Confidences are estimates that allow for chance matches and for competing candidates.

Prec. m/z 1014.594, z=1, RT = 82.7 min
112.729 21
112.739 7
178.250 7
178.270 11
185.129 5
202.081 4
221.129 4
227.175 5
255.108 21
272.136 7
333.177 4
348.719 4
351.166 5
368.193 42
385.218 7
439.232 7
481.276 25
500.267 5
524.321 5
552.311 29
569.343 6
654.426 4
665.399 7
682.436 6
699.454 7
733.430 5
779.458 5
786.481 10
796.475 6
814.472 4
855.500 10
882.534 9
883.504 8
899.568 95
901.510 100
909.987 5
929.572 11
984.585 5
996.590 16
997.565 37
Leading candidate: DRLLALNSL
ID confidence: high
Elemental formula: C44H79N13O14
Matched intensity: 48%
Cleavages seen: 7 of 8
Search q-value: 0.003
Protein: DNA-dependent protein kinase catalytic subunit (PRKDC, P78527)
Protein positions: 2537-2545
Protein's organism: Homo sapiens
Residues whose order the peaks leave open: L4-A5
Identified fragments:
185.129 int(LA)
202.081 int(NS)
227.175 int(LL)
272.136 b2
333.177 y3
385.218 b3
481.276 b4-NH3
500.267 y5-NH3
552.311 b5-NH3
569.343 b5
665.399 b6-NH3
682.436 b6
796.475 b7
882.534 y8-NH3
883.504 b8
899.568 y8
996.590 precursor-H2O
997.565 precursor-NH3

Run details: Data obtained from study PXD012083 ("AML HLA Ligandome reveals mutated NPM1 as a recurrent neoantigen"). Species sampled: Homo sapiens. Cell lysis, HLA class I capture with W6/32 or HLA-DR capture with L243 on Protein A Sepharose, acetic acid elution, MWCO filtration, C18 StageTip desalting; nanoLC-MS/MS on in-house C18 columns, Orbitrap Elite (patients) or Fusion Lumos (cell lines). Peptides analyzed as is, no protease digest. Frag. method: HCD.